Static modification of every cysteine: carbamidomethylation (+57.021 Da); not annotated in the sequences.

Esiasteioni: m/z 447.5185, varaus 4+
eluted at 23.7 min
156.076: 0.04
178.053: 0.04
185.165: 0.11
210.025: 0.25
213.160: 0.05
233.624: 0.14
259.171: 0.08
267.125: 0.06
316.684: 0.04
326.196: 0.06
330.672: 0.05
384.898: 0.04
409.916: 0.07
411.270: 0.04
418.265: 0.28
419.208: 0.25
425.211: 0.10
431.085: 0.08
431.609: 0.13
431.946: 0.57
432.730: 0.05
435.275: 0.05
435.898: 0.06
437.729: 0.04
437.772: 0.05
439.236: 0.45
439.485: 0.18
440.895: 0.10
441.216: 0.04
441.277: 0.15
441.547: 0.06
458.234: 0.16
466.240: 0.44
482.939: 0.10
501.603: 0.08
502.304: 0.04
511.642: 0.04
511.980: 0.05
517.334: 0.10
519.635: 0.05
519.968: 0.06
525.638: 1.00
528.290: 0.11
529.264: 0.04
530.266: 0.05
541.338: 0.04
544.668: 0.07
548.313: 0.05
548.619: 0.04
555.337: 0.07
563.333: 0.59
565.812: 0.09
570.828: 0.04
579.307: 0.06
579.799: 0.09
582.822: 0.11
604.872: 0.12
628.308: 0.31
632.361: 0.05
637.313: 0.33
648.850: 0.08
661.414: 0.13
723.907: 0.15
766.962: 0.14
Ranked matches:
#1 VIKPGKGTKLGEIPNVH | 0.99
Modifications: none
Mass error: -0.9 ppm
Explained intensity: 40%
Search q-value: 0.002
Taxon: Chlamydomonas reinhardtii
Neutral mass: 1786.045 Da
Specificity: one end was not made by the enzyme
Residues the ladder does not order: P4-K6, G7-E12, P14-N15
Assigned peaks:
156.076,y1
185.165,a2
213.160,b2
233.624,y4^2
411.270,int KPGK
441.277,b13^3
466.240,y4
482.939,y14^3
511.642,b15^3
511.980,b15^3 13C
525.638,y15^3
544.668,b16^3
563.333,y16^3
582.822,y11^2
604.872,b12^2
661.414,b13^2
723.907,y14^2
766.962,b15^2

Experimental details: The sample was sourced from Chlamydomonas reinhardtii. The sample: run type: fraction series; strain: UTEX 90; material: whole-cell native extract; treatment: DSSO crosslinking (0.5 mM, 1 hour); extract: size exclusion chromatography fraction of native extract; fraction: SEC fraction 15. Proteins were proteolysed with chymotrypsin. Instrument: Orbitrap Fusion Lumos; fragmentation: CID.